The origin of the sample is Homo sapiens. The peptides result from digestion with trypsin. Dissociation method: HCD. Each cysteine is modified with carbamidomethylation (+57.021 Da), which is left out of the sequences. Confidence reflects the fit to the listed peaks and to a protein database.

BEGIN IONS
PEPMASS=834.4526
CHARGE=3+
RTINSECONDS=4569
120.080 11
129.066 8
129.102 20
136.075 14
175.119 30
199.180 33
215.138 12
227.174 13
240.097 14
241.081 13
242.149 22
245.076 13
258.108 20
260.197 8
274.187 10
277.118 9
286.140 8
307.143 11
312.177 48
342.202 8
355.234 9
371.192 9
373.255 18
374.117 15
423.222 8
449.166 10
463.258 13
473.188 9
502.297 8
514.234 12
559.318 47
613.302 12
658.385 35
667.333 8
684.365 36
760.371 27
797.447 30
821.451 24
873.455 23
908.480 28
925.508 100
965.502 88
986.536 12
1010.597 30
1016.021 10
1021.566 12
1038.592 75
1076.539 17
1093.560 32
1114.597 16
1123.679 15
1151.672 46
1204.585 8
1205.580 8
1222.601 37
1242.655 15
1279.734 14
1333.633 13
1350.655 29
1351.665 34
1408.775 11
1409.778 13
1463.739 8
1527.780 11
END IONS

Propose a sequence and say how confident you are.
(carb)-LLREELQLLQEQGSYVGEVVR
Assignment confidence: 99%

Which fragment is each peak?
129.102 (a1), 136.075 (imm Y), 175.119 (y1), 199.180 (internal-LL-28), 227.174 (internal-LL), 240.097 (internal-QE-18), 242.149 (internal-LQ), 258.108 (internal-QE), 274.187 (y2), 286.140 (internal-VGE), 355.234 (internal-LQL), 371.192 (internal-ELQ), 373.255 (y3), 463.258 (b7^2), 502.297 (y4), 559.318 (y5), 658.385 (y6), 667.333 (b5-17), 684.365 (b5), 797.447 (b6), 821.451 (y7), 908.480 (y8), 925.508 (b7), 965.502 (y9), 1010.597 (a8), 1021.566 (b8-17), 1038.592 (b8), 1076.539 (y10-17), 1093.560 (y10), 1123.679 (a9), 1151.672 (b9), 1204.585 (y11-18), 1205.580 (y11-17), 1222.601 (y11), 1279.734 (b10), 1333.633 (y12-17), 1350.655 (y12), 1351.665 (y12 13C), 1408.775 (b11), 1409.778 (b11 13C), 1463.739 (y13)

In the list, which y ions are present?
y1, y2, y3, y4, y5, y6, y7, y8, y9, y10, y11, y12 and y13.

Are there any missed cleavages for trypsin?
Count: 1. Location: after R3.

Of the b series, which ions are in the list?
b5, b6, b7, b8, b9, b10 and b11.